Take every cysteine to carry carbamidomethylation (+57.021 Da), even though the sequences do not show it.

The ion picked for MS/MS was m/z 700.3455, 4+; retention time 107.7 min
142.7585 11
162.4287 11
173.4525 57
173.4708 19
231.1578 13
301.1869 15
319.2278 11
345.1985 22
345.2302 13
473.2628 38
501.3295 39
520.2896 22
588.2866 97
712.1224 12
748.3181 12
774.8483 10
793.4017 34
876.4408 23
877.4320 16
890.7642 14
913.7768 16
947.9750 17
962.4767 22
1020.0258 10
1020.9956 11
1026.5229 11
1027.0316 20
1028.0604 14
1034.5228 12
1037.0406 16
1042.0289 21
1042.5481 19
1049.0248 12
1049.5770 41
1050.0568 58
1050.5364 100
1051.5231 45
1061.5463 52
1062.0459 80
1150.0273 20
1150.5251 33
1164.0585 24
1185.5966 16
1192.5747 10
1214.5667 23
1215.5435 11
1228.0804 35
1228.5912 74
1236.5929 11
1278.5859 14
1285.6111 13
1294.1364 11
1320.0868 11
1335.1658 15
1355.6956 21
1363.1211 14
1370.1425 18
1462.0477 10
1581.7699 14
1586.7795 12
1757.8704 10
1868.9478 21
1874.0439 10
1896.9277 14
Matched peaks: 345.23 z3 +TLK, 501.33 z4 +R, 876.44 z7 +DME, 793.40 z14^2, 877.43 z16^2 +PA, 1026.52 z19^2 +LAN, 1164.06 z21^2 +DC, 1192.57 z22^2 +G, 231.16 c2 +RG, 345.20 c3 +N, 473.26 c5 +AG, 588.29 c6 +D, 748.32 c7 +C, 1214.57 c12, 1285.61 c13 +A, 962.48 c19^2, 1150.03 c22^2 +DME, 1228.08 c23^2 +R, 1278.59 c24^2 +T, 1868.95 z17+H, 1027.03 z19^2+i, 1150.53 c22^2+i, 1228.59 c23^2+i
ID: RGNAGDCLANPAAPWGQGIDMERTLK
Reliability: high
Other candidates: none found
Modified residues: only the fixed ones; Monoisotopic mass: 2797.3388 Da; Intensity explained: 41%; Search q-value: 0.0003; Measured neutral mass: 2797.353 Da; Residues the ladder does not order: R1-G2, L8-N10, P11-A12, P14-I19, D20-E22, L25-K26

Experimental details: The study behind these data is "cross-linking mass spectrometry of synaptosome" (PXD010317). Derived from Mus musculus. Cross-linking mass spectrometry with the MS-cleavable cross-linker DSSO was used to map protein-protein interactions and complex architecture in synaptosome and microsome fractions from mouse hippocampus and cerebellum. Each preparation was fractionated by strong cation exchange and the later, higher-charged fractions were analysed by LC-MS. The protein sample was treated with trypsin for digestion. Measured on LTQ Orbitrap Elite (ETD).